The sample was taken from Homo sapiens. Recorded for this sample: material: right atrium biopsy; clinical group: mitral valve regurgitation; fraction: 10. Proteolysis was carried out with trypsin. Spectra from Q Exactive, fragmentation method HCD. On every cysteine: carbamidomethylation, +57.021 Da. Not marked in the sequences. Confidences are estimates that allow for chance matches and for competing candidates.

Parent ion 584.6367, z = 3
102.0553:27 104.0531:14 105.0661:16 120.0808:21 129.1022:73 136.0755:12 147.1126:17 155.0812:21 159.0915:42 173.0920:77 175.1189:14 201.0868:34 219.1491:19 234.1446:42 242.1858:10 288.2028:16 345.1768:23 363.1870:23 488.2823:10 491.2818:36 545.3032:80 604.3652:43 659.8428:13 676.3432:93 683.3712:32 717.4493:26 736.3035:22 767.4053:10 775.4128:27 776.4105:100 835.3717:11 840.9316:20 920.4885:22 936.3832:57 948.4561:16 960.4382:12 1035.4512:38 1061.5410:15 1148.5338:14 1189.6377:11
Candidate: AEWYRDDVLLKESK
Confidence: confident
Mods: none
Molecular formula: C79H122N20O25
Calculated monoisotopic mass: 1750.8890 Da
Precursor error: -0.4 ppm
Backbone bonds with an ion: 10 of 13
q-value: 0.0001
Protein match: Myomesin-2 (MYOM2, P54296)
Residues: 314-327
Organism: Homo sapiens
Assigned peaks:
102.0553 27 Imm-E
104.0531 14 ?
105.0661 16 ?
120.0808 21 ?
129.1022 73 y1-H2O
136.0755 12 Imm-Y
147.1126 17 y1
155.0812 21 ?
159.0915 42 Imm-W
173.0920 77 a2
175.1189 14 ?
201.0868 34 b2
219.1491 19 ?
234.1446 42 y2
242.1858 10 int(LK)
288.2028 16 ?
345.1768 23 y3-H2O
363.1870 23 y3
488.2823 10 ?
491.2818 36 y4
545.3032 80 ?
604.3652 43 y5
659.8428 13 ?
676.3432 93 ?
683.3712 32 y11^2
717.4493 26 y6
736.3035 22 ?
767.4053 10 y12-H2O^2
775.4128 27 ?
776.4105 100 y12^2
835.3717 11 ?
840.9316 20 y13^2
920.4885 22 ?
936.3832 57 b7
948.4561 16 ?
960.4382 12 ?
1035.4512 38 b8
1061.5410 15 ?
1148.5338 14 b9
1189.6377 11 ?
Likely also present: VFDKESNGTVMGAELR/3 at m/z 584.96, with y1 175.12; y2 288.20; y4 488.28; y5 545.30; y6 676.34; y7 775.41